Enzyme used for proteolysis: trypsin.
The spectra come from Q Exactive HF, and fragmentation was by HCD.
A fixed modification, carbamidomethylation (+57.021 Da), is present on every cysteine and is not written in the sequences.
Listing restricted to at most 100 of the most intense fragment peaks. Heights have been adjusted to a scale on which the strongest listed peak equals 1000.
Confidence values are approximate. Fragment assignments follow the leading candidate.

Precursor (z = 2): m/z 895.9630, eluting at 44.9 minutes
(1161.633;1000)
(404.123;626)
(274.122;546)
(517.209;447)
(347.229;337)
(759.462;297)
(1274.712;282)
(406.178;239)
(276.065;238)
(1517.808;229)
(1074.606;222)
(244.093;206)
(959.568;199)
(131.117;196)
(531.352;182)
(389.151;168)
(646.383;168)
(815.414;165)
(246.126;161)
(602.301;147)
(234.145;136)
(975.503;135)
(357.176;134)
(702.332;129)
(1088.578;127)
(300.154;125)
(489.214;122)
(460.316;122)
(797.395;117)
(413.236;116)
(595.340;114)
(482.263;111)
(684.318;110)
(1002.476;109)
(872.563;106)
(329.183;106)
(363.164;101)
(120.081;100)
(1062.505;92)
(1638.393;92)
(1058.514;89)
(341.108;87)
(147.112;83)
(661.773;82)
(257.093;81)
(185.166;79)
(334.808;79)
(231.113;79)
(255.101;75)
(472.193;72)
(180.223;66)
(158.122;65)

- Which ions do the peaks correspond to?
  - 147.112: y1+ +K
- 234.145: y2+ +S
- 347.229: y3+ +L
- 460.316: y4+ +I
- 531.352: y5+ +A
- 646.383: y6+ +D
- 759.462: y7+ +L
- 959.568: y9+ +SI
- 1074.606: y10+ +D
- 1161.633: y11+ +S
- 1274.712: y12+ +I
- 1517.808: y14+ +DQ
- 274.122: b2+ +IC
- 389.151: b3+ +D
- 517.209: b4+ +Q
- 246.126: a2+
- 489.214: a4+
- 244.093: int. DQ
- 276.065: int. CD
- 300.154: int. LDA
- 329.183: int. QIS
- 357.176: int. DQI
- 404.123: int. CDQ

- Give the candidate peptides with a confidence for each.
  ICDQISDSILDAILSK [firm]

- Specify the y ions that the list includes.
  y1, y2, y3, y4, y5, y6, y7, y9, y10, y11, y12 and y14.

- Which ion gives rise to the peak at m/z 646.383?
  That peak, m/z 646.383, is y6+: the last 6 residues (DAILSK), charge 1+.

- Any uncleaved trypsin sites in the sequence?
  None.